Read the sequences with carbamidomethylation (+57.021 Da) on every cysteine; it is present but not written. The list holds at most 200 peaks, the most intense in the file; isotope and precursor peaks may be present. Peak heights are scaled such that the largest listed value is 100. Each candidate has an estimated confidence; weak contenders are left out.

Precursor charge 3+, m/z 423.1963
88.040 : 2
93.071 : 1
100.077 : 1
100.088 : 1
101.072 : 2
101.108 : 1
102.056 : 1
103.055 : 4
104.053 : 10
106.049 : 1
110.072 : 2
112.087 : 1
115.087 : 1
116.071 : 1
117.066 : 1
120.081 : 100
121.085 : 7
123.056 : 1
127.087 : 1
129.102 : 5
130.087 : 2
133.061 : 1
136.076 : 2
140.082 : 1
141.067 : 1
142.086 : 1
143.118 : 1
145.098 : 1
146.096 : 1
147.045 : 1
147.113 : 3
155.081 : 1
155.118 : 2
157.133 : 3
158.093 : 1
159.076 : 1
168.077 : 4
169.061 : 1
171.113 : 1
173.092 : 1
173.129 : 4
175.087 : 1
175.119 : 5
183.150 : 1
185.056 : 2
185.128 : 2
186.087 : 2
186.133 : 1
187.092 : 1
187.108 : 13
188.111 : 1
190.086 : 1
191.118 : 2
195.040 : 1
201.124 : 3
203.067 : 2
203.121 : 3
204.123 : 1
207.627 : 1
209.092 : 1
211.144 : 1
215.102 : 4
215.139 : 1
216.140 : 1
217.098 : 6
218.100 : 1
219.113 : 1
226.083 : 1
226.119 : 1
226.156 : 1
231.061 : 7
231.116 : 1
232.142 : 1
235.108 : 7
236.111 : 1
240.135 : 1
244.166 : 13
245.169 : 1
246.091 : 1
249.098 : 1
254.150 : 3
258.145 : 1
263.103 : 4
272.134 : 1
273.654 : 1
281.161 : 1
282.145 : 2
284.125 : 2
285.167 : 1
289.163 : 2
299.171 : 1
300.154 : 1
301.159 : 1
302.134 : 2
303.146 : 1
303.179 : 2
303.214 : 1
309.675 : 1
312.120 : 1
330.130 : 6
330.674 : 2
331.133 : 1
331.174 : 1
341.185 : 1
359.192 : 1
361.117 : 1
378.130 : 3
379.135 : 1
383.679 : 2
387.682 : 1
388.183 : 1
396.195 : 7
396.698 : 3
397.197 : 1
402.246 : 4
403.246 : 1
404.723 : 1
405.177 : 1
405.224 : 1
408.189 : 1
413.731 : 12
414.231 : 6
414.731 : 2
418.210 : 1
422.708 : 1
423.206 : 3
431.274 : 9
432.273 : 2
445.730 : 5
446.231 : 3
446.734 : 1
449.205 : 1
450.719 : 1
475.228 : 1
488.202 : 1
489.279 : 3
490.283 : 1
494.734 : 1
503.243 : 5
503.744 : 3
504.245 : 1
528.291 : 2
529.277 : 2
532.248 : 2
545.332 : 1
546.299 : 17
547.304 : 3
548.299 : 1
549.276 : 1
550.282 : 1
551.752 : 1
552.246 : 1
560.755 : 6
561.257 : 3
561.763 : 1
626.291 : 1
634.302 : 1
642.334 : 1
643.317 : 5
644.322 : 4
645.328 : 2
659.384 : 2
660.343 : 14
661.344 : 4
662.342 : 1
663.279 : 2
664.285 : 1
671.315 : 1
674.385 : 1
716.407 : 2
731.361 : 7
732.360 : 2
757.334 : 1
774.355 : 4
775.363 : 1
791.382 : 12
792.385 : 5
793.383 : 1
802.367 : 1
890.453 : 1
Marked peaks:
| m/z | ion |
|---|---|
| 147.113 | y1+ +K |
| 303.214 | y2+ +R |
| 431.274 | y3+ +Q |
| 216.140 | y3++ |
| 546.299 | y4+ +D |
| 273.654 | y4++ |
| 660.343 | y5+ +N |
| 330.674 | y5++ |
| 791.382 | y6+ +M |
| 396.195 | y6++ |
| 890.453 | y7+ +V |
| 445.730 | y7++ |
| 503.243 | y8++ +D |
| 560.755 | y9++ +D |
| 263.103 | b2+ +FD |
| 378.130 | b3+ +D |
| 129.102 | y1-H2O+ |
| 130.087 | y1-NH3+ |
| 207.627 | y3-NH3++ |
| 528.291 | y4-H2O+ |
| 529.277 | y4-NH3+ |
| 642.334 | y5-H2O+ |
| 643.317 | y5-NH3+ |
| 774.355 | y6-NH3+ |
| 387.682 | y6-NH3++ |
| 494.734 | y8-NH3++ |
| 551.752 | y9-H2O++ |
| 552.246 | y9-NH3++ |
| 235.108 | a2+ |
| 187.108 | int DV-CO |
| 203.067 | int DD-CO |
| 203.121 | int VM-CO |
| 215.102 | int DV |
| 231.061 | int DD |
| 231.116 | int VM |
| 246.091 | int MN |
| 285.167 | int QR |
| 330.130 | int DDV |
| 361.117 | int MND |
| 88.040 | immonium D |
| 101.072 | immonium Q |
| 101.108 | immonium K |
| 104.053 | immonium M |
| 112.087 | immonium R-NH3 |
| 120.081 | immonium F |
| 121.085 | immonium F M+1 |
| 188.111 | int DV-CO M+1 |
| 204.123 | int VM-CO M+1 |
| 236.111 | a2+ M+1 |
| 331.133 | int DDV M+1 |
| 331.174 | y5++ M+1 |
| 379.135 | b3+ M+1 |
| 388.183 | y6-NH3++ M+1 |
| 396.698 | y6++ M+1 |
| 397.197 | y6++ M+2 |
| 446.231 | y7++ M+1 |
| 446.734 | y7++ M+2 |
| 503.744 | y8++ M+1 |
| 504.245 | y8++ M+2 |
| 547.304 | y4+ M+1 |
| 561.257 | y9++ M+1 |
| 561.763 | y9++ M+2 |
| 644.322 | y5-NH3+ M+1 |
| 645.328 | y5-NH3+ M+2 |
| 661.344 | y5+ M+1 |
| 662.342 | y5+ M+2 |
| 775.363 | y6-NH3+ M+1 |
| 792.385 | y6+ M+1 |
| 793.383 | y6+ M+2 |
Proposed peptide: FDDVMNDQRK
ID confidence: 0.99
Chemical formula: C52H82N16O19S; Calculated monoisotopic mass: 1266.5663 Da; Intensity explained: 65%; Backbone bonds with an ion: 9 of 9; Taxon: Paracoccus denitrificans

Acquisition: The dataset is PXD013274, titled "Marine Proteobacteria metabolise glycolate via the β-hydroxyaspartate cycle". The sample derives from Paracoccus denitrificans PD1222. Enzyme: trypsin. Acquisition instrument: Q Exactive.